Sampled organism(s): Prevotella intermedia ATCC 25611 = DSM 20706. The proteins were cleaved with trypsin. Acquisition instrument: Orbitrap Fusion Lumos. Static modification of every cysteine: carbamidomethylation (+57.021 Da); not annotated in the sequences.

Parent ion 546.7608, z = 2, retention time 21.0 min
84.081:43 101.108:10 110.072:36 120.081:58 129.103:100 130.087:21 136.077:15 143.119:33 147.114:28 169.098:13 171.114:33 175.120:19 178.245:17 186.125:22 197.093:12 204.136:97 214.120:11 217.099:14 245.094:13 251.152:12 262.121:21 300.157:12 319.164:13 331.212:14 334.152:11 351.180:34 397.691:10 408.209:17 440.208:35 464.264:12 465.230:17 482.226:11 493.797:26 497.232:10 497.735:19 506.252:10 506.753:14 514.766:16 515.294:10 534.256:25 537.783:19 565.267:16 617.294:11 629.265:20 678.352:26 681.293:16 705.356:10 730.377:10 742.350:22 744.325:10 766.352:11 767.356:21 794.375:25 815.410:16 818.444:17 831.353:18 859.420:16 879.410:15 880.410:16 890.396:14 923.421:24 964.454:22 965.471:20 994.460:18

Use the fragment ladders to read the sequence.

The precursor's neutral mass is 1091.507 Da, given m/z 546.7608 and charge 2+.

Here is the y series, read from the C-terminus and starting from water plus a proton (19.018):
y1 147.114: +128.096 = K
y2 204.136: +57.022 = G
y3 319.164: +115.028 = D
y4 482.226: +163.062 = Y
y5 629.265: +147.039 = M(+15.99)
y6 742.350: +113.085 = L/I
y7 879.410: +137.060 = H
Subtract the last y ion from the whole peptide (MH+): 213.10 = maybe G + R, or N + V; order not shown

b series read N-terminus first; origin at a proton (1.007):
b2 214.120: +213.113 = maybe G + R, or N + V; order not shown
b3 351.180: +137.060 = H
b4 464.264: +113.084 = L/I

Sequence with mass gaps: <gap 213.113>HLM[Oxidation]YDGK. L stands for leucine or isoleucine, which have the same mass.

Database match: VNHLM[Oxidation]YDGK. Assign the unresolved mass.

- VN: calculated 213.111, observed 213.113
The peptide's calculated mass is 1091.507 Da.

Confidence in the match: 99%
Peak assignments: 84.081 Imm-K-NH3, 101.108 Imm-K, 110.072 Imm-H, 129.103 y1-H2O, 130.087 y1-NH3, 136.077 Imm-Y, 147.114 y1, 186.125 a2, 197.093 b2-NH3, 204.136 y2, 214.120 b2, 319.164 y3, 334.152 b3-NH3, 351.180 b3, 408.209 y7-CH4SO²⁺, 440.208 y7²⁺, 464.264 b4, 465.230 y8-CH4SO²⁺, 482.226 y4, 497.232 y8²⁺, 514.766 parent-CH4SO²⁺, 565.267 y5-CH4SO, 629.265 y5, 678.352 y6-CH4SO, 742.350 y6, 815.410 y7-CH4SO, 879.410 y7, 880.410 y7+i